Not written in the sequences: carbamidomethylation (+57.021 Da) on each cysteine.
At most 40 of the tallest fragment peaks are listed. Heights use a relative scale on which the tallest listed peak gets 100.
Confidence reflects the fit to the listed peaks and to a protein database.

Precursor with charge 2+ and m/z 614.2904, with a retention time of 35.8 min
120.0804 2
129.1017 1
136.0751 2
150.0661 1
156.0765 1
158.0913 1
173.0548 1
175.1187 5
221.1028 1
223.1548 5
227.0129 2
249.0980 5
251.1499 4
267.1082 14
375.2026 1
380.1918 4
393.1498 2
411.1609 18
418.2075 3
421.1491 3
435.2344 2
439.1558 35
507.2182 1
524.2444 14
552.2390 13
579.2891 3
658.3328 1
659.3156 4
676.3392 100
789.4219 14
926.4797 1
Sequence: GDEHIPGSPYR, 99%
Elemental formula: C53H78N16O18
Calculated monoisotopic mass: 1226.5680 Da
Intensity explained: 95%
Backbone bonds with an ion: 7 of 10
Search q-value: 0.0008
Neutral mass: 1226.566 Da
Cleavage: one end was not made by the enzyme
Stretches of unproven order: G1-D2, G7-S8, P9-Y10
Fragment annotation:
mz,ion
136.0751,Imm-Y
158.0913,y1-NH3
173.0548,b2
175.1187,y1
223.1548,internal HI-CO
249.0980,internal EH-H2O
251.1499,internal HI
267.1082,internal EH
380.1918,internal EHI
411.1609,a4
418.2075,y3-NH3
421.1491,b4-H2O
435.2344,y3
439.1558,b4
524.2444,a5
552.2390,b5
579.2891,y5
658.3328,y6-H2O
659.3156,y6-NH3
676.3392,y6
789.4219,y7
926.4797,y8

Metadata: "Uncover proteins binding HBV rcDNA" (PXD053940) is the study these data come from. The sample analysed here came from Homo sapiens. Conditions of this sample: strain: HepG2-NTCP-K7; material: cell extract; time: 5 min; extract: streptavidin bead pull-down, urea elution. The protein sample was treated with trypsin for digestion. Instrument: Orbitrap Exploris 480 (fragmentation by HCD).